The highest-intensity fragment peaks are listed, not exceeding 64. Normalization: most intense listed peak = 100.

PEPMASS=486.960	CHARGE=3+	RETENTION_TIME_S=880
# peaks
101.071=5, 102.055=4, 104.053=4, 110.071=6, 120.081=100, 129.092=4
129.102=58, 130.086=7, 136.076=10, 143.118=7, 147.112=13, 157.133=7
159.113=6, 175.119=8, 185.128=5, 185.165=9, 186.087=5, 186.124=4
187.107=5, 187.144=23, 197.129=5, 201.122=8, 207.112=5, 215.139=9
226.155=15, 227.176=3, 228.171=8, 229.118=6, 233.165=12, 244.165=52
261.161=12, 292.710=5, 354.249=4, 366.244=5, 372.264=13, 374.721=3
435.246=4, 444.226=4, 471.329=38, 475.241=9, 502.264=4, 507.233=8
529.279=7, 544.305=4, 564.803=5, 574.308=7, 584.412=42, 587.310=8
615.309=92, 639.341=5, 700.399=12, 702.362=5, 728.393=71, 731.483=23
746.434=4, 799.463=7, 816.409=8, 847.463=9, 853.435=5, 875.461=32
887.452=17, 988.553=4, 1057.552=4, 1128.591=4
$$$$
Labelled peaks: 120.081 is imm(F), 615.309 is b5, 728.393 is b6, 129.102 is y1-H2O, 244.165 is y2, 584.412 is y5, 471.329 is y4, 875.461 is b7, 731.483 is y6, 226.155 is y2-H2O, 372.264 is y3, 147.112 is y1, 700.399 is a6, 233.165 is internal-LF-CO, 261.161 is internal-LF, 847.463 is a7, 201.122 is internal-LD-CO, 228.171 is internal-VK, 587.310 is a5, 130.086 is y1-NH3, 229.118 is internal-LD, 366.244 is y6++, 292.710 is y5++, 354.249 is y3-H2O, 544.305 is b9++, 102.055 is imm(E), 988.553 is b8, 186.124 is b3++
Peptide: TRLDELFLVKPK, probability 0.98
Molecular formula: C68H115N17O18
Cleavages seen: 8 of 11
Precursor neutral mass: 1457.858 Da
Residues the ladder does not order: T1-L3, D4-E5

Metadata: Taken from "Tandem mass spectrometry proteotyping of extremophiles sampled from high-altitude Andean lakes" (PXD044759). Environmental isolates cultivated from high-altitude Andean lakes were identified by tandem mass spectrometry proteotyping and compared with 16S rRNA gene sequencing. This dataset holds the shotgun proteome of isolate SS13, a potential new genus related to Chromatiaceae/Alteromonadaceae, searched against a Rheinheimera pan-proteome and its own genome-derived database. Sample conditions: organism: unclassified Chromatiaceae bacterium; strain: isolate SS13; material: cells. Enzyme: trypsin. MS/MS acquired on Q Exactive HF.